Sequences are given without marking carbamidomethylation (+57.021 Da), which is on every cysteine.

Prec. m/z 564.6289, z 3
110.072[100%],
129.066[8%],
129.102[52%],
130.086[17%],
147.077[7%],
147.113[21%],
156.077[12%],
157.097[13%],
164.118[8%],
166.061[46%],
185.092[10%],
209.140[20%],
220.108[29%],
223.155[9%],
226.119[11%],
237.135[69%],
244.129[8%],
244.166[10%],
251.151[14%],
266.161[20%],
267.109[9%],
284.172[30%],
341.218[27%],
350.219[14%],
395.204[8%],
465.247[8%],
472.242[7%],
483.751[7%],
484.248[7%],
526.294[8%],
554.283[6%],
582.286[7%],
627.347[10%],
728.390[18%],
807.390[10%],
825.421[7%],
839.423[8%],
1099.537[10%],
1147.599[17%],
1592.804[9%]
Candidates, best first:
  VHLDKN(deam)QQTTIEHK (fairly confident, 85%)
  VHLDKNQ(deam)QTTIEHK (doubtful, 5%)
  VHLDKNQQ(deam)TTIEHK (doubtful, 5%)
PTMs: deamidation on N6
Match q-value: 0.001
Source protein: Small ribosomal subunit protein eS7 (RpS7, Q962S0)
Residues: 152-165
Protein's organism: Spodoptera frugiperda
Order not fixed by the main ion series: N6-Q8, I11-E12
Peak labels (top candidate):
110.072[100%] imm(H),
129.066[8%] none,
129.102[52%] y1-18,
130.086[17%] y1-17,
147.077[7%] none,
147.113[21%] y1,
156.077[12%] none,
157.097[13%] none,
164.118[8%] none,
166.061[46%] none,
185.092[10%] none,
209.140[20%] a2,
220.108[29%] none,
223.155[9%] int HL-28,
226.119[11%] none,
237.135[69%] b2,
244.129[8%] int DK,
244.166[10%] none,
251.151[14%] int HL,
266.161[20%] y2-18,
267.109[9%] int EH,
284.172[30%] y2,
341.218[27%] none,
350.219[14%] b3,
395.204[8%] y3-18,
465.247[8%] b4,
472.242[7%] int LDKN(deam),
483.751[7%] y8-18(2+),
484.248[7%] y8-17(2+),
526.294[8%] y4,
554.283[6%] none,
582.286[7%] none,
627.347[10%] y5,
728.390[18%] y6,
807.390[10%] none,
825.421[7%] none,
839.423[8%] y7-17,
1099.537[10%] y9,
1147.599[17%] none,
1592.804[9%] y13

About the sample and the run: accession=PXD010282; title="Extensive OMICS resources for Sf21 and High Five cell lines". The study's record names Spodoptera frugiperda and Trichoplusia ni. Recorded for this sample: strain: Sf21; material: cells; extract: tryptic peptides, high pH reversed-phase prefractionated; method: MaxQuant Andromeda peak list, HCD FTMS. Digested with trypsin. Peaks come from MaxQuant's processed lists, in which most multiply charged fragments are given as 1+.